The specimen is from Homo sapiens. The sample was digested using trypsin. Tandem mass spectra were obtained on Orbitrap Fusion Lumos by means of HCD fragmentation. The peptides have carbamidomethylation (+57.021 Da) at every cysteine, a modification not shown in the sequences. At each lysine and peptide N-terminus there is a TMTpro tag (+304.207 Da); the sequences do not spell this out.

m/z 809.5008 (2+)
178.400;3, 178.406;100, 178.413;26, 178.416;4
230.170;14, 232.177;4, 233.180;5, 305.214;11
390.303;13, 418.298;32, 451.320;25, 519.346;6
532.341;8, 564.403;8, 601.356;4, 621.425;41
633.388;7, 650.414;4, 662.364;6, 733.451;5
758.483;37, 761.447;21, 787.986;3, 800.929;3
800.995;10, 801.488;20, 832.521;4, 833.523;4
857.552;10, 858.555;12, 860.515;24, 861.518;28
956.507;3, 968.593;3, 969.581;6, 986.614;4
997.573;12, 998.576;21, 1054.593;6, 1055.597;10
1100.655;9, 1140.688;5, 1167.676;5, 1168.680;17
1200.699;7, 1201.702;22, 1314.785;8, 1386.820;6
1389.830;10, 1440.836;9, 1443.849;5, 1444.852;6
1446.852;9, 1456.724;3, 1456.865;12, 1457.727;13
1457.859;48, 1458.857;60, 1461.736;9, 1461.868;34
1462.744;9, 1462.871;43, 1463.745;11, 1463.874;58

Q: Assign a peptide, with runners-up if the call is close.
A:
#1 ITNQVHGLK: very high, 99%

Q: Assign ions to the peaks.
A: 305.214 -> intact tag, 390.303 -> a1, 418.298 -> b1, 451.320 -> y1, 519.346 -> b2, 564.403 -> y2, 621.425 -> y3, 633.388 -> b3, 733.451 -> a4, 758.483 -> y4, 761.447 -> b4, 832.521 -> a5, 857.552 -> y5, 860.515 -> b5, 969.581 -> a6, 997.573 -> b6, 1054.593 -> b7, 1167.676 -> b8, 1200.699 -> y8

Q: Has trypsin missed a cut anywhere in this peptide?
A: No site was missed.

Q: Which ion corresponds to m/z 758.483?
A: The annotation at m/z 758.483 is y4, which stands for the last 4 residues (HGLK), charge 1+.

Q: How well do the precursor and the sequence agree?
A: Calculated m/z 809.5002 implies an error of +0.7 ppm.